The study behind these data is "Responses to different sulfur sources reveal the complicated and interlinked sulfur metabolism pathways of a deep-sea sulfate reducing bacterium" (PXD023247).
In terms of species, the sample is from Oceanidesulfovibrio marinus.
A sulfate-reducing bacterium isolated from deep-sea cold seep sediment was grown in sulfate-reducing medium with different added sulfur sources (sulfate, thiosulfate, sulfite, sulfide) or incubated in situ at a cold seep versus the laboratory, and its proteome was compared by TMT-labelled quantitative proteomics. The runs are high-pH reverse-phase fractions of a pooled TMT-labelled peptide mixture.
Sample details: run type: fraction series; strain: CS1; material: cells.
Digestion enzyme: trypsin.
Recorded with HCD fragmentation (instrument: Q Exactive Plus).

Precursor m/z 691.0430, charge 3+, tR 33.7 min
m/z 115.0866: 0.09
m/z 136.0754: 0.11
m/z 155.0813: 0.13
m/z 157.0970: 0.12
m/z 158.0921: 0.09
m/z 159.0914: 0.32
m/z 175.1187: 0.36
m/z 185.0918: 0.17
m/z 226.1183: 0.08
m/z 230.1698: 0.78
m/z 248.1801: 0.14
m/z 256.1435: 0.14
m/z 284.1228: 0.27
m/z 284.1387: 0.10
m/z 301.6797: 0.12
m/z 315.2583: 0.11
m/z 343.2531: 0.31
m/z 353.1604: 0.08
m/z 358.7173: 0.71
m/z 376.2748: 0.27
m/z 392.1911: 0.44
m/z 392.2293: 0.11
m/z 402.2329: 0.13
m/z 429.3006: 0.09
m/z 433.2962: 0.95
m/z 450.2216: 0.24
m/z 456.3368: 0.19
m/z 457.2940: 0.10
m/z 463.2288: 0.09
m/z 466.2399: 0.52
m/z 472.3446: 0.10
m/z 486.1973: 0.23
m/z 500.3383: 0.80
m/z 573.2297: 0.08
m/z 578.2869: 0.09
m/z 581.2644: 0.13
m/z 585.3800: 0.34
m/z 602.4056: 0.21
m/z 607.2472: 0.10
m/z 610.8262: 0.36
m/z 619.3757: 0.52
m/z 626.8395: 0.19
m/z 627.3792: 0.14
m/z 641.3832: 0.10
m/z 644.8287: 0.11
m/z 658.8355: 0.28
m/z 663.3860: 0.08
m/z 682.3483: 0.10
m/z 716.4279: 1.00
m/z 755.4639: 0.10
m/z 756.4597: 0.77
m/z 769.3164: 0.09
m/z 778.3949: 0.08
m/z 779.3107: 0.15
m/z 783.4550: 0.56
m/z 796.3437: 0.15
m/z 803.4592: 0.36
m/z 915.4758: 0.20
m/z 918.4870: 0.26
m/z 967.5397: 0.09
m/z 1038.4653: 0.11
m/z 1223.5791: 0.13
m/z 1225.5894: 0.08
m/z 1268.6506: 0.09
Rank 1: AAK[TMT6plex]PGEPSWDSPWGK[TMT6plex] (99%)
Precursor error: +6.3 ppm | Explained intensity: 57% | Bonds covered: 9 of 14 | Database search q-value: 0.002 | Species: Oceanidesulfovibrio marinus
Assignments:
a(2)+ 115.0866
internal PG 155.0813
internal PS-CO 157.0970
immonium W 159.0914
internal PS 185.0918
whole tag 230.1698
internal PW-CO 256.1435
internal PGE 284.1228
internal PW 284.1387
y(3)-NH3++ 301.6797
y(4)++ 358.7173
y(1)+ 376.2748
b(6)++ 392.2293
y(5)++ 402.2329
internal AK[TMT6plex] 429.3006
y(2)+ 433.2962
a(3)+ 472.3446
internal PSWD 486.1973
b(3)+ 500.3383
internal PSWDS 573.2297
y(3)+ 619.3757
internal K[TMT6plex]PGE 641.3832
y(9)++ 644.8287
y(4)+ 716.4279
a(6)+ 755.4639
b(6)+ 783.4550
y(5)+ 803.4592
y(6)+ 918.4870
b(8)+ 967.5397
b(10)+ 1268.6506